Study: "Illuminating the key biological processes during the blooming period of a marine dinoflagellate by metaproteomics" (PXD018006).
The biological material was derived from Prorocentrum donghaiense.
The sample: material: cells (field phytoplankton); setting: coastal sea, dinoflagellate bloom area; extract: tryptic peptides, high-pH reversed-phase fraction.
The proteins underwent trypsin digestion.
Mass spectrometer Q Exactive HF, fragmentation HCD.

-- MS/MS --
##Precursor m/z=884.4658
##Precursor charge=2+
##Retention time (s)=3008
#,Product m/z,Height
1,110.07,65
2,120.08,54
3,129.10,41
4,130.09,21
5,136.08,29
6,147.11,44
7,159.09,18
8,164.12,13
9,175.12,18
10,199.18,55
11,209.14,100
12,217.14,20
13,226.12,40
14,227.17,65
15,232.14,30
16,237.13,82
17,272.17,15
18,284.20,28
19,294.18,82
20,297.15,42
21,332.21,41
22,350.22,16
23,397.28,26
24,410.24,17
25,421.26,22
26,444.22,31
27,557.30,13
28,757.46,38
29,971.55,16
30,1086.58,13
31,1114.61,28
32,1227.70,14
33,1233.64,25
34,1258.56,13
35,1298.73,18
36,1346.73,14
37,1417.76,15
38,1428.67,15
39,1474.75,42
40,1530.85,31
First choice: ILLGLLQNAESNADFK plus a sodium ion in place of a proton (+21.982 Da), site not determined (tentative, 40%)
Identified fragments: imm F at 120.08; y1-H2O at 129.10; y1-NH3 at 130.09; y1 at 147.11; a2 at 199.18; b2 at 227.17; int(LLG) at 284.20; y2 at 294.18; b4 at 397.28; y11 at 1258.56; y13 at 1428.67; b14 at 1474.75